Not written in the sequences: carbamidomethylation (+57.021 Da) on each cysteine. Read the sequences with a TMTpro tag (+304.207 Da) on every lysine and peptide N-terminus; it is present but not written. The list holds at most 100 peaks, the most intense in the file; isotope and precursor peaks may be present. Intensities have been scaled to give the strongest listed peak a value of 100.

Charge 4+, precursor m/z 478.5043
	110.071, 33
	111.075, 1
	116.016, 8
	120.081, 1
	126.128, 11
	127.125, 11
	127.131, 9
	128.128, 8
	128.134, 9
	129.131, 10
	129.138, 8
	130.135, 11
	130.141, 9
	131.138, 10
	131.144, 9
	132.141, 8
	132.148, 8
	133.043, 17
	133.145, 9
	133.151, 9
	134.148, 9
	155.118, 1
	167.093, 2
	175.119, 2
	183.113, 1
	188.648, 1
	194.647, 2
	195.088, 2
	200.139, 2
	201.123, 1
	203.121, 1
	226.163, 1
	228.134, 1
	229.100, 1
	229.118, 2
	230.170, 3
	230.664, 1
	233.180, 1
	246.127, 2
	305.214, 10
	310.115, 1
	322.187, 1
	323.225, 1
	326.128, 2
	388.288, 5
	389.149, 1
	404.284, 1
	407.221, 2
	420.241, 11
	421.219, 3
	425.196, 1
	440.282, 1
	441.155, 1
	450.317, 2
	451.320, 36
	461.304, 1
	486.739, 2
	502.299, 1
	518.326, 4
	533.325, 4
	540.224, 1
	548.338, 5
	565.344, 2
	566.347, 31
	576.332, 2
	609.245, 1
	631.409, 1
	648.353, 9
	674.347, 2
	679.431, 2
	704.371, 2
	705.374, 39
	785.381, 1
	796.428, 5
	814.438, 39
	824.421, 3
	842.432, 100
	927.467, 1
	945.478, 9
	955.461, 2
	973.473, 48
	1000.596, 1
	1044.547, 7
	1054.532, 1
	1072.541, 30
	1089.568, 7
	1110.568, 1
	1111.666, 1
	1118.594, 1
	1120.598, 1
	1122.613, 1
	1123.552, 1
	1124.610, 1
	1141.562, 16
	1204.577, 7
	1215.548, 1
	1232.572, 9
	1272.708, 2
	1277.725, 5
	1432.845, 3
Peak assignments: 451.320 -> y1+ | 226.163 -> y1++ | 566.347 -> y2+ | 679.431 -> y3+ | 420.241 -> b1+ | 533.325 -> b2+ | 648.353 -> b3+ | 705.374 -> b4+ | 842.432 -> b5+ | 973.473 -> b6+ | 1072.541 -> b7+ | 1232.572 -> b8+ | 548.338 -> y2-H2O+ | 824.421 -> b5-H2O+ | 955.461 -> b6-H2O+ | 1054.532 -> b7-H2O+ | 814.438 -> a5+ | 945.478 -> a6+ | 1044.547 -> a7+ | 1204.577 -> a8+ | 167.093 -> int(GH-CO) | 195.088 -> int(GH) | 201.123 -> int(ID-CO) | 229.118 -> int(ID) | 310.115 -> int(DGH) | 326.128 -> int(GHM) | 389.149 -> int(CLD) | 425.196 -> int(GHMV) | 441.155 -> int(DGHM) | 110.071 -> H immonium | 133.043 -> C(cam) immonium | 305.214 -> tag ion | 126.128 -> reporter ion | 127.125 -> reporter ion | 127.131 -> reporter ion | 128.128 -> reporter ion | 128.134 -> reporter ion | 129.131 -> reporter ion | 129.138 -> reporter ion | 130.135 -> reporter ion | 130.141 -> reporter ion | 131.138 -> reporter ion | 131.144 -> reporter ion | 132.141 -> reporter ion | 132.148 -> reporter ion | 133.145 -> reporter ion | 133.151 -> reporter ion | 134.148 -> reporter ion | 111.075 -> H immonium 13C
Likeliest peptide: DIDGHMVCLDK (0.99)
Mods: only the fixed ones | Elemental formula: C69[13C]14H137N17[15N]4O25S2 | Calculated monoisotopic mass: 1909.9887 Da | Intensity explained: 85% | Bonds covered: 10 of 10 | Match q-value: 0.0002 | From protein: Phospholipid hydroperoxide glutathione peroxidase (Gpx4, P36970) | Neutral mass: 1909.988 Da

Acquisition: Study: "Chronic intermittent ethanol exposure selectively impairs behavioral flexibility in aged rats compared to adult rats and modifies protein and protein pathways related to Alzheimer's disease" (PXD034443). This sample is of Rattus norvegicus origin. The proteins had been digested by trypsin. Analysis was carried out on Q Exactive HF.